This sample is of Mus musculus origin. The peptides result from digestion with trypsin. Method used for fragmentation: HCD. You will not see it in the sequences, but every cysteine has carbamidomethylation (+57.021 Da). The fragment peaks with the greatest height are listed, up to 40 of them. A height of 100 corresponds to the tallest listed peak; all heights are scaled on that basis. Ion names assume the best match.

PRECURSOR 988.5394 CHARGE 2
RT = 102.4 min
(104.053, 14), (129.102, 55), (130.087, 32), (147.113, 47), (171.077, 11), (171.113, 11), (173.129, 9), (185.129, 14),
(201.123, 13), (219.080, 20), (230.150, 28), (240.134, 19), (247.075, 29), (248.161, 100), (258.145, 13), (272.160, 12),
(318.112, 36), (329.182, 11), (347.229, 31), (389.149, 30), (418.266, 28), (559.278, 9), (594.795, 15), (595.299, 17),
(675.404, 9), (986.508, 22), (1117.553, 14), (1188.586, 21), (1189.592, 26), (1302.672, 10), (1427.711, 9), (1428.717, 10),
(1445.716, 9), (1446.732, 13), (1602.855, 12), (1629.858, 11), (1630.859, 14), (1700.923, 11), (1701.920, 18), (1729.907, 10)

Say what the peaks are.
ion	m/z
y1 +K	147.11
y2 +T	248.16
y3 +V	347.23
y4 +A	418.27
y7 +GSL	675.40
b2 +DM	247.08
b3 +A	318.11
b4 +A	389.15
b9	986.51
b10 +M	1117.55
b10 2+	559.28
b11 +A	1188.59
b11 2+	594.80
b14 +LGS	1445.72
b16 +LA	1629.86
y1-H2O	129.10
y1-NH3	130.09
y2-H2O	230.15
b14-H2O	1427.71
a2	219.08
int AV	171.11
int SL-CO	173.13
int AL	185.13
int SL	201.12
int LGS-H2O	240.13
int LGS	258.15
int SLA	272.16
int ALGS	329.18
M immonium	104.05
b11 2+ isotope	595.30
b11 isotope	1189.59
b14-H2O isotope	1428.72
b14 isotope	1446.73
b16 isotope	1630.86

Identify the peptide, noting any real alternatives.
1. DMAAVQRTLMALGSLAVTK	high

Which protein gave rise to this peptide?
Transgelin (Tagln, P37804), residues 122 to 140.

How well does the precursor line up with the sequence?
The calculated m/z comes out at 988.5370, for an error of +2.4 ppm.